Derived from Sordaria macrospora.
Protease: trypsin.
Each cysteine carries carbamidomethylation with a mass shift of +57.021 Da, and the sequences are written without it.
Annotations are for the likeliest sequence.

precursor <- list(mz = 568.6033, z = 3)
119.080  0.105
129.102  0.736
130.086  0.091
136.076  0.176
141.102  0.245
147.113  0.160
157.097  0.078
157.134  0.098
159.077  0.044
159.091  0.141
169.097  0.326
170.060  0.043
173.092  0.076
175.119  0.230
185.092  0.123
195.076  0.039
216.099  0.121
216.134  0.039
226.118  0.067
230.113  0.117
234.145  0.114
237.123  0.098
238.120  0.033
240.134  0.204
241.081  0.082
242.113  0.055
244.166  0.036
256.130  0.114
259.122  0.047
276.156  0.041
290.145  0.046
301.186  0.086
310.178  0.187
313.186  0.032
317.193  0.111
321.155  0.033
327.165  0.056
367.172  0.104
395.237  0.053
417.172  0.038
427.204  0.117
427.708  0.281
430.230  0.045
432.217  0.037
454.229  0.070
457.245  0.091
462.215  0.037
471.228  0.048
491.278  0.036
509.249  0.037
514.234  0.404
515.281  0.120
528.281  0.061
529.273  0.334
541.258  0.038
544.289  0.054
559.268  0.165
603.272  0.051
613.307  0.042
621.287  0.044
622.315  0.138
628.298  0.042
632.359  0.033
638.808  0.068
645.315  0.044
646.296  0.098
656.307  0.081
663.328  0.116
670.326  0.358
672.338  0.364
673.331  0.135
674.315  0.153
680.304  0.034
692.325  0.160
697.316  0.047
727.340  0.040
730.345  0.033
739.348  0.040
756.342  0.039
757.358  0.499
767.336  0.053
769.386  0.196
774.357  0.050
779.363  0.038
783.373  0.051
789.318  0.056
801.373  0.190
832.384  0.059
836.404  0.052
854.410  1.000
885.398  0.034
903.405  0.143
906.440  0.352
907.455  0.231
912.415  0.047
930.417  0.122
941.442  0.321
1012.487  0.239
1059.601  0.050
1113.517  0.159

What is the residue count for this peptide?
17 residues.

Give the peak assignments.
175.119 is y1; 290.145 is y2; 427.204 is y3; 514.234 is y4; 613.307 is y5; 670.326 is y6; 757.358 is y7; 854.410 is y8; 427.708 is y8 2+; 941.442 is y9; 471.228 is y9 2+; 1012.487 is y10; 1113.517 is y11; 169.097 is b2; 240.134 is b3; 327.165 is b4; 692.325 is b7; 739.348 is y7-H2O; 836.404 is y8-H2O; 462.215 is y9-H2O 2+; 674.315 is b7-H2O; 832.384 is b9-H2O; 756.342 is b16-H2O 2+; 141.102 is a2; 129.102 is internal-GV-CO; 157.097 is internal-GV; 159.077 is internal-AS; 173.092 is internal-TA; 185.092 is internal-SP; 238.120 is internal-PAS-H2O; 242.113 is internal-PSG; 256.130 is internal-PAS; 621.287 is internal-PASTYT; 136.076 is immonium Y

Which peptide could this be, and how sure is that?
APASTYTASPSGVSHDR
ID confidence: 99%
Runners-up: none in contention

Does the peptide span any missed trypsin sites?
None.

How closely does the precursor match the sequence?
The theoretical value, m/z 568.6043, yields a relative error of -1.8 ppm.

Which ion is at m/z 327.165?
The ion at m/z 327.165 is b4, corresponding to the first 4 residues (APAS), charge 1+.